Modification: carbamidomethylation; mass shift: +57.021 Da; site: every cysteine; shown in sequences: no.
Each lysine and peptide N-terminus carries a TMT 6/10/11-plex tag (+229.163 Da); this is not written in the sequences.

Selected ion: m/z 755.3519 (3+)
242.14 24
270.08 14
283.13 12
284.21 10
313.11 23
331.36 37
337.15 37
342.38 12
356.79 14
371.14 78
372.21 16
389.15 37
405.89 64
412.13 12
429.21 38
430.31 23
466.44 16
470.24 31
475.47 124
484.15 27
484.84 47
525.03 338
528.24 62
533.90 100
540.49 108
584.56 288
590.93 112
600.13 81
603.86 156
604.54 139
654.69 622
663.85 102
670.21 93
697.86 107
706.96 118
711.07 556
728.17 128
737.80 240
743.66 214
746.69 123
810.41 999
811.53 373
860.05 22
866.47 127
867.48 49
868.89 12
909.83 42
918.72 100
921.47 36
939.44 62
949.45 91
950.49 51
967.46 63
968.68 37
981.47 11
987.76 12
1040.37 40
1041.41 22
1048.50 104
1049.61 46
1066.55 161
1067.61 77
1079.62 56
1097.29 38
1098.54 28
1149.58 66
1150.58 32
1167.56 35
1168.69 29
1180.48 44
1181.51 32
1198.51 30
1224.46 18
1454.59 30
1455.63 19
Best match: S(+79.97)IQDLTVTGTEPGQVSS(+79.97)R (65%); S(+79.97)IQDLTVTGTEPGQVS(+79.97)SR (30%)
These differ only in where the modification sits.
Protein's organism: Homo sapiens | Observed mass: 2263.034 Da
Fragment matches (best match): 331.36: y3-H3PO4, 405.89: y7²⁺, 429.21: y3, 470.24: y8²⁺, 528.24: y4, 533.90: b7²⁺, 540.49: b3-H3PO4 or y10-H2O²⁺, 584.56: b8²⁺, 590.93: y11-H2O²⁺, 600.13: y11²⁺, 603.86: b9-H2O²⁺, 654.69: b10-H2O²⁺, 728.17: b11²⁺, 810.41: y7, 811.53: y7 13C, 860.05: b14-H2O²⁺, 866.47: b5, 867.48: b5 13C, 918.72: b15²⁺, 921.47: y8-H2O, 939.44: y8, 949.45: b6-H2O, 967.46: b6, 1040.37: y9, 1041.41: y9 13C, 1048.50: b7-H2O, 1066.55: b7, 1067.61: b7 13C, 1149.58: b8-H2O, 1167.56: b8, 1168.69: b8 13C, 1180.48: y11-H2O, 1181.51: y11-H2O 13C, 1198.51: y11, 1454.59: b11, 1455.63: b11 13C

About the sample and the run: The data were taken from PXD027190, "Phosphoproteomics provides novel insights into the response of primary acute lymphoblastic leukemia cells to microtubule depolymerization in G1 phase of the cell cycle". Organism: Homo sapiens. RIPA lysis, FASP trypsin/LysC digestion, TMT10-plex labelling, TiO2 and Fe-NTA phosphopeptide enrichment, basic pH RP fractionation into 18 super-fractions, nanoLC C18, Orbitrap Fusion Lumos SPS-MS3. Proteolysis: trypsin. The mass spectrometer was Orbitrap Fusion Lumos. Low-resolution MS/MS; allow 0.5 m/z on fragment masses.